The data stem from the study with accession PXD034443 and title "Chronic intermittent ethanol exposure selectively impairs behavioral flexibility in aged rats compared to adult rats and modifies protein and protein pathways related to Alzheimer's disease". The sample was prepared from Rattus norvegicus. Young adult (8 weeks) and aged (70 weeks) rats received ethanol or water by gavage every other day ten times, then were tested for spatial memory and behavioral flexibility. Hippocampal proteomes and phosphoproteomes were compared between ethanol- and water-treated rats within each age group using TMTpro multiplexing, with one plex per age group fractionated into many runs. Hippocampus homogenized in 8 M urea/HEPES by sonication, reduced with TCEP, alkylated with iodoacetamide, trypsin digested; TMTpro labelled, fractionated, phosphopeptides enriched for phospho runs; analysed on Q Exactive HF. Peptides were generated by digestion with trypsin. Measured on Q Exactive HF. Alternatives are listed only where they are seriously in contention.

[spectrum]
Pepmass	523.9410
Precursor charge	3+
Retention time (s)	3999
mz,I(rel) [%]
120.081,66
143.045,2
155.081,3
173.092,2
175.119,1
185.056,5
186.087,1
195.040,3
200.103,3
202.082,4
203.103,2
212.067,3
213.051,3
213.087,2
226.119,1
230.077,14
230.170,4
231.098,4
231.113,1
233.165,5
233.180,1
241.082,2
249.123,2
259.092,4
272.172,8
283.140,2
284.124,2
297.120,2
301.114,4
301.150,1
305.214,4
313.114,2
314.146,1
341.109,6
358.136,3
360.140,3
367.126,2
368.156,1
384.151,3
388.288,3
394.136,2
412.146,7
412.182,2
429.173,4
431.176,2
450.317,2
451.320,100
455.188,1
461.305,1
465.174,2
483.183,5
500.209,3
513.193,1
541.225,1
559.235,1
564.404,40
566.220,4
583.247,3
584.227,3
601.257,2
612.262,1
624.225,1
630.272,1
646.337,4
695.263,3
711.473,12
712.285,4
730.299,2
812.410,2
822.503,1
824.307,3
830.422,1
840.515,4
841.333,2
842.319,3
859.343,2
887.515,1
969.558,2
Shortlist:
* DNAGAATEEFIK(+304.21) [confident]
Elemental formula: C62[13C]7H109N15[15N]2O24
Theoretical neutral mass: 1568.8007 Da
Share of listed intensity explained: 80%
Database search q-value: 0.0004
Source protein: Fructose-bisphosphate aldolase C (Aldoc, P09117)
Location: 319-330
Species: Rattus norvegicus
Neutral mass: 1568.801 Da
Order not shown by the fragments: D1-N2
Matched peaks:
ion	m/z
F immonium	120.081
internal AT-H2O	155.081
internal AT	173.092
internal NA	186.087
internal AGA	200.103
a2	202.082
internal TE-CO	203.103
b2-H2O	212.067
b2-NH3	213.051
internal TE-H2O	213.087
b2	230.077
internal TE	231.098
internal EE-H2O	241.082
internal EE	259.092
b3	301.114
internal GAAT	301.150
intact tag	305.214
internal NAGA	314.146
b4-NH3	341.109
b4	358.136
internal TEE	360.140
b5-NH3	412.146
b5	429.173
internal ATEE	431.176
y1	451.320
b6-NH3	483.183
b6	500.209
y2	564.404
b7-H2O	583.247
b7-NH3	584.227
b7	601.257
y3	711.473
b8-H2O	712.285
b8	730.299
y4-H2O	822.503
y4	840.515
b9-H2O	841.333
b9-NH3	842.319
b9	859.343
y5	969.558